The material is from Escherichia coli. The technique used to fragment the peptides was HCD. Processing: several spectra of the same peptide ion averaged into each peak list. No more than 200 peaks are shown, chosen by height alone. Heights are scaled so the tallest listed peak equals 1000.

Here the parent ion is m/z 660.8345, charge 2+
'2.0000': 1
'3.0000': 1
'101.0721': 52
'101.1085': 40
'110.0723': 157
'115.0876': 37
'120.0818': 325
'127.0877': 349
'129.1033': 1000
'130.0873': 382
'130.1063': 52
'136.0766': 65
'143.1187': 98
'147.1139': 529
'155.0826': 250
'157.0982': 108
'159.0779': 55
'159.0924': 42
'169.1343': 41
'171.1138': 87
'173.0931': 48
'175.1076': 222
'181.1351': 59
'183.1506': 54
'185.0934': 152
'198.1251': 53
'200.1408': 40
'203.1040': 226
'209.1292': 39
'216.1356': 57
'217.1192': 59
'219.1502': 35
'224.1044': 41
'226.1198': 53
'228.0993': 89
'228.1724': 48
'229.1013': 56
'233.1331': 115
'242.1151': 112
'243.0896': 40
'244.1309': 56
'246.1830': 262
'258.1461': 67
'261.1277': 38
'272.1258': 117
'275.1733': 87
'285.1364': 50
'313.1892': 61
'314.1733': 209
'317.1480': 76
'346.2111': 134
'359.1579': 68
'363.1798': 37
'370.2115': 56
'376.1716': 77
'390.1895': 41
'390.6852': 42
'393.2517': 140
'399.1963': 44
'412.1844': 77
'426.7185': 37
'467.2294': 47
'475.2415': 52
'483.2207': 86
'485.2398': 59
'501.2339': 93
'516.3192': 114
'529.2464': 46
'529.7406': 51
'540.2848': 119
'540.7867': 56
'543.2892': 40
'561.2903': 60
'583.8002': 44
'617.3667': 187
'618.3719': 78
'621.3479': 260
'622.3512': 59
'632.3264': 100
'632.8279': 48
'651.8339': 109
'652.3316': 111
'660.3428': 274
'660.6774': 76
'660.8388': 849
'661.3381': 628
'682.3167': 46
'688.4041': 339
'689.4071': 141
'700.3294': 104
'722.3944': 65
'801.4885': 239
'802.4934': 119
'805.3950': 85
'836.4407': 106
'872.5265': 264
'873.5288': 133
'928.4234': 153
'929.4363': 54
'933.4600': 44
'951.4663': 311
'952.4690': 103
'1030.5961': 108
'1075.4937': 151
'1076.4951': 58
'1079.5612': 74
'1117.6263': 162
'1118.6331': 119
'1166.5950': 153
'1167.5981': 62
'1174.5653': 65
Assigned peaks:
* 147.1139 = y1
* 246.1830 = y2
* 393.2517 = y3
* 621.3479 = y5
* 722.3944 = y6
* 836.4407 = y7
* 951.4663 = y8
* 1079.5612 = y9
* 540.2848 = y9(2+)
* 1166.5950 = y10
* 583.8002 = y10(2+)
* 632.3264 = y11(2+)
* 155.0826 = b2
* 242.1151 = b3
* 370.2115 = b4
* 485.2398 = b5
* 700.3294 = b7
* 399.1963 = b8(2+)
* 928.4234 = b9
* 1075.4937 = b10
* 1174.5653 = b11
* 129.1033 = y1-H2O
* 130.0873 = y1-NH3
* 228.1724 = y2-H2O
* 933.4600 = y8-H2O
* 224.1044 = b3-H2O
* 467.2294 = b5-H2O
* 682.3167 = b7-H2O
* 390.1895 = b8-H2O(2+)
* 390.6852 = b8-NH3(2+)
* 529.2464 = b10-H2O(2+)
* 529.7406 = b10-NH3(2+)
* 127.0877 = a2
* 651.8339 = parent-H2O(2+)
* 652.3316 = parent-NH3(2+)
* 660.8388 = parent(2+)
* 157.0982 = int(PS-CO)
* 185.0934 = int(PS)
* 198.1251 = int(SK-H2O)
* 216.1356 = int(SK)
* 229.1013 = int(PM)
* 244.1309 = int(KD)
* 313.1892 = int(PSK)
* 376.1716 = int(PMF)
* 475.2415 = int(PMFV)
* 101.1085 = K immonium
* 120.0818 = F immonium
* 130.1063 = y1-H2O+i
* 540.7867 = y9(2+)+i
* 622.3512 = y5+i
* 632.8279 = y11(2+)+i
* 661.3381 = parent(2+)+i
* 929.4363 = b9+i
* 952.4690 = y8+i
* 1076.4951 = b10+i
* 1167.5981 = y10+i
Proposed peptides:
1. GPSKDNTPMFVK | secure
Intensity explained: 61%
From protein: Glyceraldehyde-3-phosphate dehydrogenase A (gapA, P0A9B2)
Protein positions: 121-132
Taxon: Escherichia coli